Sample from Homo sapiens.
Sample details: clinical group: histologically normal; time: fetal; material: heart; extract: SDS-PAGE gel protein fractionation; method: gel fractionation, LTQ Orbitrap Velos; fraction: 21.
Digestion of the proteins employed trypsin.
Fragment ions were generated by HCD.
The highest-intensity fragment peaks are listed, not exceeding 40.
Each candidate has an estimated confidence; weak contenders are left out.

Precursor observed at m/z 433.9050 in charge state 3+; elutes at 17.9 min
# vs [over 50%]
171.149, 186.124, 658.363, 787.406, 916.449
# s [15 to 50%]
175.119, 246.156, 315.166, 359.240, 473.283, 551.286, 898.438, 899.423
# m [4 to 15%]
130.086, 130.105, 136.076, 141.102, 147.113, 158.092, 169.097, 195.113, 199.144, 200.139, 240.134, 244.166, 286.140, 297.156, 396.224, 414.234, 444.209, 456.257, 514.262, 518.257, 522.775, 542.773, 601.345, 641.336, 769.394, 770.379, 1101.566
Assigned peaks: 175.119 y1+ +R; 246.156 y2+ +A; 359.240 y3+ +L; 473.283 y4+ +N; 601.345 y5+ +Q; 658.363 y6+ +G; 787.406 y7+ +Q[+0.9840]; 916.449 y8+ +E; 522.775 y9++ +K; 1101.566 y10+ +G; 551.286 y10++; 199.144 b2+ +VV; 158.092 y1-NH3+; 456.257 y4-NH3+; 641.336 y6-NH3+; 770.379 y7-NH3+; 898.438 y8-H2O+; 899.423 y8-NH3+; 514.262 y9-NH3++; 542.773 y10-NH3++; 171.149 a2+; 186.124 GK internal; 297.156 GKE-H2O internal; 315.166 GKE internal; 414.234 VGKE internal; 444.209 GKEQ[+0.9840] internal
Hits: {"VVGKEQ[+0.9840]GQNLAR": "99%"}
Chemical formula: C54H94N18O19; Calculated monoisotopic mass: 1298.6943 Da; Precursor error: -0.8 ppm; Bonds covered: 10 of 11; Order not fixed by the main ion series: none